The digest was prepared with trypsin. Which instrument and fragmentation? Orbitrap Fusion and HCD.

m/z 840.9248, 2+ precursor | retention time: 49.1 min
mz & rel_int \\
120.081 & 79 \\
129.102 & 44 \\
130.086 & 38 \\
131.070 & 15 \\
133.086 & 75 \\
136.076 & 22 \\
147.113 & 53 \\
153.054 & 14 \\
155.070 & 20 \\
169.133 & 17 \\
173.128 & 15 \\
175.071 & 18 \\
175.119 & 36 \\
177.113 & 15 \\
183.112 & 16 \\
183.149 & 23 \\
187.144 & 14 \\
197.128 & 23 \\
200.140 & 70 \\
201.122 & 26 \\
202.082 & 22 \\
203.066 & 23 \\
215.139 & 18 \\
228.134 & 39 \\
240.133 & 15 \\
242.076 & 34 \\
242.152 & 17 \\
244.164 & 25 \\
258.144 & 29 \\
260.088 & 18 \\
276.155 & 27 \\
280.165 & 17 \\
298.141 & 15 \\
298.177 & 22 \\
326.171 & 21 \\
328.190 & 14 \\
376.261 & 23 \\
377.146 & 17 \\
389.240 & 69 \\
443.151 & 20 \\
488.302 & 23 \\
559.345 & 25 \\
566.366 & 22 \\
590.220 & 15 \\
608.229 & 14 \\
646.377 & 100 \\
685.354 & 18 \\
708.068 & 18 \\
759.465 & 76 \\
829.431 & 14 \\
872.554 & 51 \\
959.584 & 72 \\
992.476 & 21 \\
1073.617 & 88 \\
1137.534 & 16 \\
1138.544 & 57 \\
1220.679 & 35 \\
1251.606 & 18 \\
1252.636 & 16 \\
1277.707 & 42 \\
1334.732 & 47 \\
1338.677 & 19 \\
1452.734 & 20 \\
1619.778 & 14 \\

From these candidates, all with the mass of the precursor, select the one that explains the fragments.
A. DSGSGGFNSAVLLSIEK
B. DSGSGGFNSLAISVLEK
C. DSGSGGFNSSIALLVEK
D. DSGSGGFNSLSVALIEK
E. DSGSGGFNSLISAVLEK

E; DSGSGGFNSLISAVLEK.

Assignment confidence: 0.99
Interpreted peaks:
immonium F: 120.081
y1-H2O: 129.102
y1-NH3: 130.086
y1: 147.113
int. SL-CO: 173.128
a2: 175.071
int. SL-H2O: 183.112
int. SL: 201.122
int. NS: 202.082
b2: 203.066
b3-H2O: 242.076
y2-H2O: 258.144
b3: 260.088
y2: 276.155
y3: 389.240
b6-H2O: 443.151
y4: 488.302
y5: 559.345
b7-H2O: 590.220
b7: 608.229
y6: 646.377
y7: 759.465
y8: 872.554
y9: 959.584
y10: 1073.617
y11: 1220.679
y12: 1277.707
y13: 1334.732